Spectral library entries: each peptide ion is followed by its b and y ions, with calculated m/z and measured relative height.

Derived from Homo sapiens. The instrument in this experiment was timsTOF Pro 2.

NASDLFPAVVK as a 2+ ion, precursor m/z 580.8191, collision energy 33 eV
* 273.1194 46 b_3
* 345.2496 56 y_3
* 388.1463 42 b_4
* 416.2867 61 y_4
* 501.2303 32 b_5
* 513.3395 65 y_5
* 648.2988 38 b_6
* 660.4079 89 y_6
* 773.4920 43 y_7
* 888.5189 43 y_8
* 915.4570 29 b_9
* 975.5510 100 y_9
* 1014.5255 18 b_10
* 1046.5880 25 y_10

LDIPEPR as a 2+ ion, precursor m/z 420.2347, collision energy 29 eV
* 229.1183 61 b_2
* 272.1717 55 y_2
* 342.2024 53 b_3
* 498.2671 100 y_4
* 611.3511 35 y_5
* 726.3781 74 y_6

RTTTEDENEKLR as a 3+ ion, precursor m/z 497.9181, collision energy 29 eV
* 330.1954 97 y_5(2+)
* 394.7167 77 y_6(2+)
* 416.2980 88 y_3
* 452.2302 100 y_7(2+)
* 460.2514 67 b_4
* 545.3406 82 y_4
* 589.2940 73 b_5
* 659.3177 92 b_11(2+)
* 659.3835 67 y_5
* 704.3210 81 b_6
* 788.4261 38 y_6
* 833.3635 90 b_7
* 903.4531 12 y_7
* 947.4065 31 b_8
* 1076.4491 30 b_9

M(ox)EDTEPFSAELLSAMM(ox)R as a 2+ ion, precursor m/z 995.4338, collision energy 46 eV
* 322.1544 100 y_2
* 453.1948 52 y_3
* 493.1599 83 b_4
* 524.2319 56 y_4
* 611.2640 52 y_5
* 622.2025 73 b_5
* 719.2552 38 b_6
* 724.3480 64 y_6
* 837.4321 67 y_7
* 866.3237 35 b_7
* 1024.3928 32 b_9
* 1037.5118 55 y_9
* 1124.5438 58 y_10
* 1153.4354 63 b_10
* 1266.5194 9 b_11
* 1271.6123 68 y_11
* 1368.6650 42 y_12
* 1379.6035 35 b_12

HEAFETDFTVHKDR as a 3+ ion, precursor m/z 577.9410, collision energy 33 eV
* 267.1088 45 b_2
* 278.1535 62 y_4(2+)
* 338.1459 52 b_3
* 378.2116 63 y_6(2+)
* 418.2408 54 y_3
* 485.2143 42 b_4
* 555.2997 35 y_4
* 559.7831 40 y_9(2+)
* 614.2569 27 b_5
* 654.3682 51 y_5
* 697.8386 42 y_11(2+)
* 733.3572 100 y_12(2+)
* 755.4159 59 y_6
* 779.3521 75 b_13(2+)
* 797.8784 27 y_13(2+)
* 830.3315 30 b_7
* 902.4843 33 y_7
* 977.4000 32 b_8
* 1017.5112 24 y_8
* 1078.4476 30 b_9
* 1118.5590 11 y_9
* 1177.5160 31 b_10
* 1247.6014 34 y_10

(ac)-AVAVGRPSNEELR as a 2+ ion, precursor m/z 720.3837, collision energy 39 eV
* 284.1605 74 b_3
* 288.2030 82 y_2
* 383.2289 26 b_4
* 417.2456 77 y_3
* 440.2504 12 b_5
* 546.2882 33 y_4
* 596.3515 59 b_6
* 660.3311 51 y_5
* 693.4042 33 b_7
* 747.3632 31 y_6
* 780.4363 51 b_8
* 844.4159 99 y_7
* 894.4792 11 b_9
* 1000.5170 59 y_8
* 1023.5218 52 b_10
* 1152.5643 100 b_11
* 1265.6484 33 b_12